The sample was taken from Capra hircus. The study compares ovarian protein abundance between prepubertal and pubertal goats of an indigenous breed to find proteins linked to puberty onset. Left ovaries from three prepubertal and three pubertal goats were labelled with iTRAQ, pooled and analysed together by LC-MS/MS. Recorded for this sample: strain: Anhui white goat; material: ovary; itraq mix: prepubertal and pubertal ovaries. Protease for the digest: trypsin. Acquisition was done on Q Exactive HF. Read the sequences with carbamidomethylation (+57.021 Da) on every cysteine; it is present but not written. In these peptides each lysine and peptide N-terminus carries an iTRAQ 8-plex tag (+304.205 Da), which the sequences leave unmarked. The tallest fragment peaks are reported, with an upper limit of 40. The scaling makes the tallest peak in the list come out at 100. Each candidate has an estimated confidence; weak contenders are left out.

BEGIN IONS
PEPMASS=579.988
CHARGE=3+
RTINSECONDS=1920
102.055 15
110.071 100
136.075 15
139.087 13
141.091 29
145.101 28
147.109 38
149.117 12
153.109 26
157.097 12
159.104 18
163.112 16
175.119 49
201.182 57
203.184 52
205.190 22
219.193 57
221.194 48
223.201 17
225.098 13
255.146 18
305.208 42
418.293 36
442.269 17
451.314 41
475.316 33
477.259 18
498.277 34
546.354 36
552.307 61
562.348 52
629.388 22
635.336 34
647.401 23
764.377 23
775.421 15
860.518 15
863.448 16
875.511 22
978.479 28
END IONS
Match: LGATIDVEHSHVR, firm
Bonds covered: 10 of 12; Precursor neutral mass: 1736.942 Da; Residues the ladder does not order: S10-V12
What each peak is: 102.055 -> immonium E, 110.071 -> immonium H, 175.119 -> y1, 418.293 -> b1, 475.316 -> b2, 498.277 -> y4, 546.354 -> b3, 629.388 -> b4-H2O, 635.336 -> y5, 647.401 -> b4, 764.377 -> y6, 863.448 -> y7, 875.511 -> b6, 978.479 -> y8